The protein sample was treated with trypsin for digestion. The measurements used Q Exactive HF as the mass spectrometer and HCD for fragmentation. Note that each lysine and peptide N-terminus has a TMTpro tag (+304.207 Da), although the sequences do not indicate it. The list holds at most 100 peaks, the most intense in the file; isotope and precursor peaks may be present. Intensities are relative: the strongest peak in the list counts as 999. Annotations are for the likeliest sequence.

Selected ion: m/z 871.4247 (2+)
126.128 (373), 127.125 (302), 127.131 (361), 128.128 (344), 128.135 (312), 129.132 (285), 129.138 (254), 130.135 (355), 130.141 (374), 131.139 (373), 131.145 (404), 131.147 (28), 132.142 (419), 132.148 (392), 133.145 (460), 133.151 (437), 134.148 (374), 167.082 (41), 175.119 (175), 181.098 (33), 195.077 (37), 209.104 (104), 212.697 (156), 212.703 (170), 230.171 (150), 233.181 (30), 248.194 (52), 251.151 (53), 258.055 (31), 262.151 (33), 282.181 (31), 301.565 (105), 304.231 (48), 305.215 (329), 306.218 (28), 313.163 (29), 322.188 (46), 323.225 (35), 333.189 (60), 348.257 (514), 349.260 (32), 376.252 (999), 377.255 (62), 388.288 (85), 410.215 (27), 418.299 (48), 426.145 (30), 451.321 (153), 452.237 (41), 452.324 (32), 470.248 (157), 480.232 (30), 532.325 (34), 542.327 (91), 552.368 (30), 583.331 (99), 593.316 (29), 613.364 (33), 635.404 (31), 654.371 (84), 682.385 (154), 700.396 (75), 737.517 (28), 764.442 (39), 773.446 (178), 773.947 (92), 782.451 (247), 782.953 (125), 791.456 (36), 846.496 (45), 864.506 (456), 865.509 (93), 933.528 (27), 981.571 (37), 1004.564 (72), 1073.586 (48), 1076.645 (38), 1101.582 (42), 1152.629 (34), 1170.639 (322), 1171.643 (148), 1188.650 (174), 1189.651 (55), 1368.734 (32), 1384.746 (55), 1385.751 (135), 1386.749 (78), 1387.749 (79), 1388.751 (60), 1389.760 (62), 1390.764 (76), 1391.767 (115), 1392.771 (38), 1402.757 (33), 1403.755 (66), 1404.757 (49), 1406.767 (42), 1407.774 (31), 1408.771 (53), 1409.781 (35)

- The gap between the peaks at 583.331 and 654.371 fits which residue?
  The gap equals 71.040 and corresponds to alanine (A), which has a residue mass of 71.037.

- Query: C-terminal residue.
  It is arginine (R).

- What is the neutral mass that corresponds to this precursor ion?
  1740.835 Da, where the mass equals 2 times (m/z − 1.00728).

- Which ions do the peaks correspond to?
  175.119 = y1+ +R, 262.151 = y2+ +S, 333.189 = y3+ +A, 470.248 = y4+ +H, 583.331 = y5+ +I, 654.371 = y6+ +A, 864.506 = y8+ +PL, 376.252 = b1+ +A, 452.237 = y4-H2O+, 846.496 = y8-H2O+, 933.528 = y9-H3PO4+, 1004.564 = y10-H3PO4+, 542.327 = b3-H3PO4+, 613.364 = b4-H3PO4+, 348.257 = a1+, 282.181 = internal PLA, 322.188 = internal AIH, 532.325 = internal PLAIH, 305.215 = cleaved tag, 126.128 = reporter, 127.125 = reporter, 127.131 = reporter, 128.128 = reporter, 128.135 = reporter, 129.132 = reporter, 129.138 = reporter, 130.135 = reporter, 130.141 = reporter, 131.139 = reporter, 131.145 = reporter, 131.147 = reporter, 132.142 = reporter, 132.148 = reporter, 133.145 = reporter, 133.151 = reporter, 134.148 = reporter, 306.218 = cleaved tag isotope, 349.260 = a1+ isotope, 377.255 = b1+ isotope, 865.509 = y8+ isotope

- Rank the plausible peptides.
  APS[+79.9663]AS[+79.9663]PLAIHASR - 0.99

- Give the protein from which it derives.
  MICAL-like protein 1 (Micall1, Q8BGT6), residues 492 to 504.